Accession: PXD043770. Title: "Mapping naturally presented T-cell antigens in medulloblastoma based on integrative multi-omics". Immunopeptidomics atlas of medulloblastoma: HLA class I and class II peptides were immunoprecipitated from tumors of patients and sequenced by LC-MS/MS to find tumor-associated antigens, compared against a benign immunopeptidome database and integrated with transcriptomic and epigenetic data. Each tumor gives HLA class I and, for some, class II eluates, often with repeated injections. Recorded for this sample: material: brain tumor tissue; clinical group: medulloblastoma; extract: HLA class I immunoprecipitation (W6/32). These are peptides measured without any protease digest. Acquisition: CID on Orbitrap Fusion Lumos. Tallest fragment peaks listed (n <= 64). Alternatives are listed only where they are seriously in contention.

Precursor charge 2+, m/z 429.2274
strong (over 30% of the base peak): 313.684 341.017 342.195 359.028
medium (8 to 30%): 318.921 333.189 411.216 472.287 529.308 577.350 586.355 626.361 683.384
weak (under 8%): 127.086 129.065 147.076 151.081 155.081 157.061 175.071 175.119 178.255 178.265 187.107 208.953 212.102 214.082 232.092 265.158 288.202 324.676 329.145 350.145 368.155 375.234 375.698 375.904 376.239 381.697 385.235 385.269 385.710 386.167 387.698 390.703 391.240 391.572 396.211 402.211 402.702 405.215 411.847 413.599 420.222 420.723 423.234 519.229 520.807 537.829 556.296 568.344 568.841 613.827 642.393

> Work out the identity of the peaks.
GP-CO internal = 127.086, a2 = 147.076, GP internal = 155.081, b2-H2O = 157.061, b2 = 175.071, y1 = 175.119, GPG internal = 212.102, b3-H2O = 214.082, b3 = 232.092, y5²⁺ = 265.158, y2 = 288.202, y6²⁺ = 313.684, b4 = 329.145, y7-H2O²⁺ = 333.189, y7²⁺ = 342.195, b5-H2O = 368.155, y3 = 375.234, y8²⁺ = 385.710, b5 = 386.167, precursor-H2O²⁺ = 420.222, y4 = 472.287, y5 = 529.308, y6 = 626.361, y7 = 683.384

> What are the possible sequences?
{"SSGPGPSLR": "firm"}

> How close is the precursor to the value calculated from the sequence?
A theoretical m/z of 429.2274 puts the error at 0.0 ppm.

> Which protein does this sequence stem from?
Protein PRRC2A (PRRC2A, P48634), residues 192 to 200.